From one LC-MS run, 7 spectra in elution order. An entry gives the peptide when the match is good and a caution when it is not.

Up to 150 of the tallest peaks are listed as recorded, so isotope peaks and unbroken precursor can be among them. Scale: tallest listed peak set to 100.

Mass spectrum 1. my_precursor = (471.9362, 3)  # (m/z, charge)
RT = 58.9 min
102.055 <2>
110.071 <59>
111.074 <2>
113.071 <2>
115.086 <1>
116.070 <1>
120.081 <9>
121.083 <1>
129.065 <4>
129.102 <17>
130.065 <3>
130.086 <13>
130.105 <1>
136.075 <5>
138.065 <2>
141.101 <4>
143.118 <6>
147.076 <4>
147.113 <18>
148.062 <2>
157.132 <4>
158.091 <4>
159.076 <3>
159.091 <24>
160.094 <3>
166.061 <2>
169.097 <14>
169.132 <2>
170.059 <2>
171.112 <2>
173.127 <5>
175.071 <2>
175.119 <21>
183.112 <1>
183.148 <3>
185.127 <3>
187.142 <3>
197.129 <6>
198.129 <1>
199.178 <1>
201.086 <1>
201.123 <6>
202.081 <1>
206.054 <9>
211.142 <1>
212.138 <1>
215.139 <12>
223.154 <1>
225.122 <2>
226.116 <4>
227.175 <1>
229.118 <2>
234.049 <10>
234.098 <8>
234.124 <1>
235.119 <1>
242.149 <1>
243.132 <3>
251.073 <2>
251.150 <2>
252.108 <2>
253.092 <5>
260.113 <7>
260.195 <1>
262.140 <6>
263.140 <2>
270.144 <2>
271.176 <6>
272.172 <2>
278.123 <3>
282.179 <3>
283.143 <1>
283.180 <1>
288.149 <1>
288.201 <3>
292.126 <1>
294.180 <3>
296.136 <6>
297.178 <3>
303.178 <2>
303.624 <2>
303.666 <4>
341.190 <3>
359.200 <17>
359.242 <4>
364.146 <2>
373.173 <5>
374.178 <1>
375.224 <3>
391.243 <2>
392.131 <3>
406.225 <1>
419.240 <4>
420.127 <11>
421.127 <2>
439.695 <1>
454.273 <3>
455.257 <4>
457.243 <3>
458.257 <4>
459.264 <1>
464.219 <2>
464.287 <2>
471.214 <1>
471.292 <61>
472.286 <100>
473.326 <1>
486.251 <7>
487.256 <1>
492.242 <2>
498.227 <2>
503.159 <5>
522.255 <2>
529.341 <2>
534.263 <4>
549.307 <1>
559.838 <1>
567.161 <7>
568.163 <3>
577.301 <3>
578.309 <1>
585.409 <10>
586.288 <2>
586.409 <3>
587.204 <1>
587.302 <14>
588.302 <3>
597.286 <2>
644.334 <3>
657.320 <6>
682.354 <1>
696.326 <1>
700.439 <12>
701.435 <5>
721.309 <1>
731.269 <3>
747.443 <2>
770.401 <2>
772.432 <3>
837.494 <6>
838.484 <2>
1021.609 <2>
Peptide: GTHPAIHDILALR
How sure: secure, 99%
Calculated monoisotopic mass: 1412.7888 Da
Labelled peaks:
110.071  imm. H
175.119  y1
700.439  y6
585.409  y5
271.176  y2-NH3
296.136  b3
837.494  y7
158.091  y1-NH3
419.240  internal HPAI
534.263  internal PAIHD
359.242  y3
586.409  y5 M+1
278.123  b3-H2O
288.201  y2
577.301  b6
282.179  internal PAI
159.076  b2
464.219  b5
1021.609  y9
111.074  imm. H M+1
578.309  b6 M+1
559.838  y10^2
283.180  internal PAI M+1

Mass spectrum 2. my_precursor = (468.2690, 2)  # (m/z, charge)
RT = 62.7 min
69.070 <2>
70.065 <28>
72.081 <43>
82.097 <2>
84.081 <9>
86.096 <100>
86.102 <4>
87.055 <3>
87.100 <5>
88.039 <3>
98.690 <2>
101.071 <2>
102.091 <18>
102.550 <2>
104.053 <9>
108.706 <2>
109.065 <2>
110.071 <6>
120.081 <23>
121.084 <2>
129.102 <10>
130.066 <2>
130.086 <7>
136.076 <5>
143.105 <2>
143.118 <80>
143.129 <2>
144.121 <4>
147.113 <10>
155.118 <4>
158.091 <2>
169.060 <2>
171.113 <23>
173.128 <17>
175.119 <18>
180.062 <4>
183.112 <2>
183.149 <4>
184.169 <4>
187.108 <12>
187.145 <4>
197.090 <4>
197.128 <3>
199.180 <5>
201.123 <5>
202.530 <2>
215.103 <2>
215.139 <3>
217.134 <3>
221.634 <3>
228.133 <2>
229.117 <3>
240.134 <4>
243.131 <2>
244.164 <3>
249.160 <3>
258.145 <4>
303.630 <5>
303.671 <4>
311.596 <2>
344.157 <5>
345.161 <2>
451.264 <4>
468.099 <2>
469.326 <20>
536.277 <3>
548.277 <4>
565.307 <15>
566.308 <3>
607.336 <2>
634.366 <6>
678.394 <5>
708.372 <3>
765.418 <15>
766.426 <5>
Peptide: GLSLNYIR
How sure: secure, 99%
Calculated monoisotopic mass: 934.5236 Da
Labelled peaks:
86.096  imm. L/I
143.118  a2
171.113  b2
175.119  y1
173.128  internal LS-CO
765.418  y6
565.307  y4
766.426  y6 M+1
678.394  y5
87.100  imm. L/I M+1
136.076  imm. Y
201.123  internal LS
258.145  b3
451.264  y3
240.134  b3-H2O
144.121  a2 M+1
548.277  y4-NH3
87.055  imm. N
566.308  y4 M+1
158.091  y1-NH3
228.133  internal LN
183.112  internal LS-H2O

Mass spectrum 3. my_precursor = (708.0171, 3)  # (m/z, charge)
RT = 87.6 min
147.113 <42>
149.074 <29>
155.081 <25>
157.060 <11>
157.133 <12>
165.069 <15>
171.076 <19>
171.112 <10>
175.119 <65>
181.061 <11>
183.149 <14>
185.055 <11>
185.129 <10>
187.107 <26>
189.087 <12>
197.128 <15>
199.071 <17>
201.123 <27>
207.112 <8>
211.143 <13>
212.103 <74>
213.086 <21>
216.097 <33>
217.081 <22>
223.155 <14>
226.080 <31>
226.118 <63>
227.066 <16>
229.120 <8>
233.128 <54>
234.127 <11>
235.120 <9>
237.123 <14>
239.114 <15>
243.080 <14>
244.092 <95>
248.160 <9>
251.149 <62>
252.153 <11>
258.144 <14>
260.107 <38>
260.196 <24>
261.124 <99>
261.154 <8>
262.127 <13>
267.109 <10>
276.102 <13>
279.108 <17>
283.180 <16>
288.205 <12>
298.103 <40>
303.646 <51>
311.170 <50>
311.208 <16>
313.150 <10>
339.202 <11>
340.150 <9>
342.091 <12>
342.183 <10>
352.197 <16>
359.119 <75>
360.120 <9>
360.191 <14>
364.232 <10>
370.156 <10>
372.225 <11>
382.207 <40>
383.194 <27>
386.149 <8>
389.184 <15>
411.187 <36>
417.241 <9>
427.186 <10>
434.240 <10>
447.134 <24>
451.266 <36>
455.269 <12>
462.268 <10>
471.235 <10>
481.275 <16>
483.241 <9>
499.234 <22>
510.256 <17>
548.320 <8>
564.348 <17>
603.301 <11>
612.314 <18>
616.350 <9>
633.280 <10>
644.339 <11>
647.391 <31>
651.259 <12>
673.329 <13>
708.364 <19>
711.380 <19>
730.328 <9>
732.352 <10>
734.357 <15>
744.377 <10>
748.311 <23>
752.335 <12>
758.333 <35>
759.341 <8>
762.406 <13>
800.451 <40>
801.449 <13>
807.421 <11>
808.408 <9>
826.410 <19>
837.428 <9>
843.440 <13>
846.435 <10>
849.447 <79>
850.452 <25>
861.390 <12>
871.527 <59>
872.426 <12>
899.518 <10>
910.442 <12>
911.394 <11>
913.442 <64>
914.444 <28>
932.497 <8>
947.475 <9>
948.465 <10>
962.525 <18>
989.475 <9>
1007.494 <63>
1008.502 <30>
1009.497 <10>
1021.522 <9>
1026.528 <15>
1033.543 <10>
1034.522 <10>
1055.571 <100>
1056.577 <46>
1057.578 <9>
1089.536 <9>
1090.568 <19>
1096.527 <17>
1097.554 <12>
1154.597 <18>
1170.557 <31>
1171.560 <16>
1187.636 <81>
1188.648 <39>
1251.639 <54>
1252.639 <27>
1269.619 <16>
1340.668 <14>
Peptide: MQIM(ox)THLPGAISDM(ox)IYIR
How sure: favoured, 80%
Competing matches: M(ox)QIMTHLPGAISDM(ox)IYIR [outside chance, 20%]
Labelled peaks (first sequence):
1187.636  y11-CH4SO
849.447  y7-CH4SO
175.119  y1
913.442  y7
1007.494  b9-H2O
1251.639  y11
1188.648  y11-CH4SO M+1
260.107  b2
451.266  y3
758.333  b6
647.391  y5-CH4SO
1008.502  b9-H2O M+1
914.444  y7 M+1
1252.639  y11 M+1
850.452  y7-CH4SO M+1
711.380  y5
826.410  y6
962.525  y8-CH4SO
1154.597  y10
564.348  y4
1096.527  b10
1026.528  y8
243.080  b2-NH3
1097.554  y9
288.205  y2
807.421  b7-CH4SO
434.240  y3-NH3
1009.497  b9-H2O M+2
808.408  y6-H2O
759.341  b6 M+1

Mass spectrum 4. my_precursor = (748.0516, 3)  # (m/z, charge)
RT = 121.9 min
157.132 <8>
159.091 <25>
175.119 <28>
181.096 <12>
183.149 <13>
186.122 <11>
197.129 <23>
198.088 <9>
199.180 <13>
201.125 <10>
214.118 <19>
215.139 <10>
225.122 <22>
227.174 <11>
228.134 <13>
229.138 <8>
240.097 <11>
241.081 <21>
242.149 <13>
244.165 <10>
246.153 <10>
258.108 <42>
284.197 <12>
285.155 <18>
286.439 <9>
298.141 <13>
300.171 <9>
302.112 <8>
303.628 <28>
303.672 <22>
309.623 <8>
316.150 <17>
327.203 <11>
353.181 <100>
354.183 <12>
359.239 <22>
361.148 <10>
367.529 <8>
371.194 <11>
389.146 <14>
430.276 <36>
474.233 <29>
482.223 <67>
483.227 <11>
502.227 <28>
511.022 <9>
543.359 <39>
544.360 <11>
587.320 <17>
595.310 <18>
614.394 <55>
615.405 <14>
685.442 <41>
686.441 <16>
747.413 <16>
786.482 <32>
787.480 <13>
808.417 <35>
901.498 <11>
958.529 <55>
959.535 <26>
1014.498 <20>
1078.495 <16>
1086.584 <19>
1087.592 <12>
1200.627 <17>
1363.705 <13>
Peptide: (pyro)-QLQELNVAYNGAGDTAALALAR
How sure: secure, 99%
Calculated monoisotopic mass: 2241.1390 Da
Labelled peaks:
353.181  b3
482.223  b4
958.529  y10
614.394  y6
258.108  internal QE
685.442  y7
543.359  y5
430.276  y4
808.417  b7
786.482  y8
175.119  y1
959.535  y10 M+1
197.129  a2
359.239  y3
225.122  b2
214.118  internal NV
1086.584  y12
595.310  b5
285.155  internal NVA
1200.627  y13
686.441  y7 M+1
1363.705  y14
228.134  internal LN
787.480  y8 M+1
242.149  internal LQ
1087.592  y12 M+1
354.183  b3 M+1
483.227  b4 M+1
544.360  y5 M+1
371.194  internal LQE
327.203  internal LNV
901.498  y9
186.122  internal NV-CO
240.097  internal QE-H2O
246.153  y2

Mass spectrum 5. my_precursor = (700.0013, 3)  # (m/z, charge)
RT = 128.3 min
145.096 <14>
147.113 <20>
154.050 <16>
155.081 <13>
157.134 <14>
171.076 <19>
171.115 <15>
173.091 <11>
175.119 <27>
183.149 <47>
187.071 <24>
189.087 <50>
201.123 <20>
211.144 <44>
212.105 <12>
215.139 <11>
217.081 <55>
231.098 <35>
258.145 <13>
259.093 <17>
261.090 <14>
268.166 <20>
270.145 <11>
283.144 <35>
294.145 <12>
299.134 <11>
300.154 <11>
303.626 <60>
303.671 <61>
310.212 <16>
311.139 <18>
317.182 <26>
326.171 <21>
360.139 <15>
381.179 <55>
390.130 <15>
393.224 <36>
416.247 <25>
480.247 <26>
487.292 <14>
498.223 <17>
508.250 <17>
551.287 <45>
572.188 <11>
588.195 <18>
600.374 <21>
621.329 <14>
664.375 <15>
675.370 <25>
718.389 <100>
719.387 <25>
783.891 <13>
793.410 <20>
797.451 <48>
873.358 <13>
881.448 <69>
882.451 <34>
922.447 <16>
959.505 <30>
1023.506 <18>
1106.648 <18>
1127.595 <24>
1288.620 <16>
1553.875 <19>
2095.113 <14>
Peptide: SEMEEALTAITEELAVSM(ox)K
How sure: secure, 99%
Calculated monoisotopic mass: 2096.9857 Da
Labelled peaks:
217.081  b2
381.179  y3
189.087  a2
551.287  y5
959.505  y9-CH4SO
317.182  y3-CH4SO
480.247  y4
416.247  y4-CH4SO
600.374  y6-CH4SO
793.410  y7
147.113  y1
1023.506  y9
588.195  b5-H2O
922.447  y8
390.130  internal EME
664.375  y6
360.139  internal TEE
258.145  internal AVS
873.358  b8-H2O
294.145  y2

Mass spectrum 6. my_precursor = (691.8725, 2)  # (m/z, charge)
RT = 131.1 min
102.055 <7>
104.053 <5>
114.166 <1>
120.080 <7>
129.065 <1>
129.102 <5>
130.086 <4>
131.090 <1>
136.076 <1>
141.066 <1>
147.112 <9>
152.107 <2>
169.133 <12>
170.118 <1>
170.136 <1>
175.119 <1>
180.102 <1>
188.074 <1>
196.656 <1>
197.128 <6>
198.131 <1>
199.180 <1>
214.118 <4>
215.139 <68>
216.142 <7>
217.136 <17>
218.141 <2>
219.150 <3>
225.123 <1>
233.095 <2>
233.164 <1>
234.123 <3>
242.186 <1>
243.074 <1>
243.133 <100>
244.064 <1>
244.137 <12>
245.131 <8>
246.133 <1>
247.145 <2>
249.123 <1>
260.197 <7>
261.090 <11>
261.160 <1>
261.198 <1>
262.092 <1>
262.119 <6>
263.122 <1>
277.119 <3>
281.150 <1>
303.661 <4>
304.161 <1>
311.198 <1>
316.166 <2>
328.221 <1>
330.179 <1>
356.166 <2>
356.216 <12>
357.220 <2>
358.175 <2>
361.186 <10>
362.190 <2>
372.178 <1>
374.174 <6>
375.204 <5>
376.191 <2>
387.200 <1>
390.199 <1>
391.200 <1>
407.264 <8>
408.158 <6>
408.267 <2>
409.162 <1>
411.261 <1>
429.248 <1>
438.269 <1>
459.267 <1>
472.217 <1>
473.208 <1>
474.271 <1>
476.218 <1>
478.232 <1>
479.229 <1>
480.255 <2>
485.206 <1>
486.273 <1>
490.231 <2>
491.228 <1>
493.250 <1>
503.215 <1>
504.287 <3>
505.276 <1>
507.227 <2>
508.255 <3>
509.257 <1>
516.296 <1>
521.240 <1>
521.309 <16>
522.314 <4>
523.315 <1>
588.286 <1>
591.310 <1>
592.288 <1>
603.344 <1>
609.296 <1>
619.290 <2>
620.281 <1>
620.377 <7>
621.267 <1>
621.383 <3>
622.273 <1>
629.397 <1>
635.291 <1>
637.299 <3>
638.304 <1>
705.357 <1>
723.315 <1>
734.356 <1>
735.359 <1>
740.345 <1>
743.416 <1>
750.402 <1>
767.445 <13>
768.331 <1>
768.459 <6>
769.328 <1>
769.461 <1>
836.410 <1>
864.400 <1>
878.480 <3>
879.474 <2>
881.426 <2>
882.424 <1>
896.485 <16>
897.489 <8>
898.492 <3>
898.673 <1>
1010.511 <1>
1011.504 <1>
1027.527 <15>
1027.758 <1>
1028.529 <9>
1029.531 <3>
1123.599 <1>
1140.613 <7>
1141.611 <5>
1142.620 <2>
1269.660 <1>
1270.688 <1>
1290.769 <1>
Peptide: IEIMEFVNFLK
How sure: uncertain, 50%
Competing matches: LEIMEFVNFLK [uncertain, 50%]
Labelled peaks (first sequence):
243.133  b2
215.139  a2
217.136  internal IM-CO
896.485  y7
521.309  y4
1027.527  y8
767.445  y6
356.216  b3
244.137  b2 M+1
261.090  internal ME
361.186  internal FVN
1028.529  y8 M+1
147.112  y1
897.489  y7 M+1
407.264  y3
245.131  internal IM
260.197  y2
216.142  a2 M+1
620.377  y5
1140.613  y9
120.080  imm. F
102.055  imm. E
374.174  internal EIM
408.158  internal MEF
262.119  internal NF
104.053  imm. M
375.204  internal NFL
1141.611  y9 M+1
129.102  y1-H2O
130.086  y1-NH3
214.118  internal VN
522.314  y4 M+1
504.287  y4-NH3
234.123  internal NF-CO
878.480  y7-H2O
1029.531  y8 M+2
621.383  y5 M+1
898.492  y7 M+2
508.255  internal FVNF
277.119  internal EF
219.150  internal FV-CO
507.227  internal MEFV
247.145  internal FV
218.141  internal IM-CO M+1
357.220  b3 M+1
233.095  internal ME-CO
408.267  y3 M+1
362.190  internal FVN M+1
1142.620  y9 M+2
490.231  internal EFVN
356.166  internal EIM-H2O
503.215  internal EIME
262.092  internal ME M+1
474.271  internal VNFL
261.160  internal FL
1269.660  y10
249.123  internal EF-CO
233.164  internal FL-CO
521.240  internal IMEF
242.186  y2-H2O
328.221  a3
409.162  internal MEF M+1
261.198  y2 M+1
1010.511  y8-NH3
225.123  b2-H2O
523.315  y4 M+2
509.257  internal FVNF M+1
603.344  y5-NH3
246.133  internal IM M+1
263.122  internal NF M+1
131.090  y1-NH3 M+1

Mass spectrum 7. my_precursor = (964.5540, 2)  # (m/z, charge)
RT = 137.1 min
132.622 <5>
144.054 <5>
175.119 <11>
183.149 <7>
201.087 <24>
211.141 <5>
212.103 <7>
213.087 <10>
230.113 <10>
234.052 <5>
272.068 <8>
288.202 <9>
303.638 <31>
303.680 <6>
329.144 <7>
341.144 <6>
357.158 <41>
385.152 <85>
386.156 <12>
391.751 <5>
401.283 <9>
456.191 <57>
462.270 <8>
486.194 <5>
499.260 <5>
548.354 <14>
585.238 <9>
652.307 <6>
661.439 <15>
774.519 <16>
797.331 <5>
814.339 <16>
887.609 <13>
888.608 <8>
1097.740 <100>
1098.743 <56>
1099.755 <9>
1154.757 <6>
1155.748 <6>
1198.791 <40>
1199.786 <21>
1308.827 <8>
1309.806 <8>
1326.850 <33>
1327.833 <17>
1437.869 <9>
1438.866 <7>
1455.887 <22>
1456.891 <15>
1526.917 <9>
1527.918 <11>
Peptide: C(cam)GAIAEQTPILLLFLLR
How sure: secure, 99%
Calculated monoisotopic mass: 1927.0965 Da
Labelled peaks:
1097.740  y9
1098.743  y9 M+1
1198.791  y10
1326.850  y11
201.087  internal AE
1455.887  y12
1199.786  y10 M+1
814.339  b8-NH3
774.519  y6
661.439  y5
1456.891  y12 M+1
548.354  y4
887.609  y7
175.119  y1
1527.918  y13 M+1
230.113  internal QT
1099.755  y9 M+2
401.283  y3
288.202  y2
1526.917  y13
1437.869  y12-H2O
1309.806  y11-NH3
888.608  y7 M+1
1308.827  y11-H2O
1438.866  y12-H2O M+1
329.144  internal AEQ
212.103  internal QT-H2O

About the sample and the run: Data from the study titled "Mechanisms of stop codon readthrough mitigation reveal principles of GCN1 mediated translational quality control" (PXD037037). The study covers Caenorhabditis elegans and Homo sapiens. The peptides result from digestion with trypsin. Acquisition details: instrument Q Exactive HF, fragmentation HCD.